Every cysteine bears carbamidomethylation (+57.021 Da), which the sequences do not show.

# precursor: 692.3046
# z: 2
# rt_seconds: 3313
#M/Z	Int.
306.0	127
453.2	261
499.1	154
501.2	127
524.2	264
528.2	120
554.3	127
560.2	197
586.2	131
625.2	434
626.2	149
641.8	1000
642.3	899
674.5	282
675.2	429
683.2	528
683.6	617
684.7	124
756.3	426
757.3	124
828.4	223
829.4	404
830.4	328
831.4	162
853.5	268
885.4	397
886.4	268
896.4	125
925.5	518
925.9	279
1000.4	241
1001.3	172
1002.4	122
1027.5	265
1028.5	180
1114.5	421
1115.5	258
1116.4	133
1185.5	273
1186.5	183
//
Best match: TPANDEMTAFMR
Est. probability: 0.99
Competing matches: none
Modifications: none; Molecular formula: C57H90N16O20S2; Calculated mass: 1382.5959 Da; Intensity explained: 49%
Annotation: 306.0: y2+ | 453.2: y3+ | 524.2: y4+ | 625.2: y5+ | 756.3: y6+ | 885.4: y7+ | 1000.4: y8+ | 1114.5: y9+ | 1185.5: y10+ | 641.8: y11++ | 499.1: b5+ | 683.6: parent-H2O++ | 626.2: y5+ M+1 | 757.3: y6+ M+1 | 886.4: y7+ M+1 | 1001.3: y8+ M+1 | 1115.5: y9+ M+1 | 1186.5: y10+ M+1

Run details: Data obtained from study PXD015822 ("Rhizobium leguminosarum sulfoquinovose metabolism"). The sample was taken from Rhizobium cf. leguminosarum. For digestion, trypsin was used. Fragment spectra were generated by CID and measured on LTQ Orbitrap Elite. MS2 resolution: low (0.5 m/z tolerance).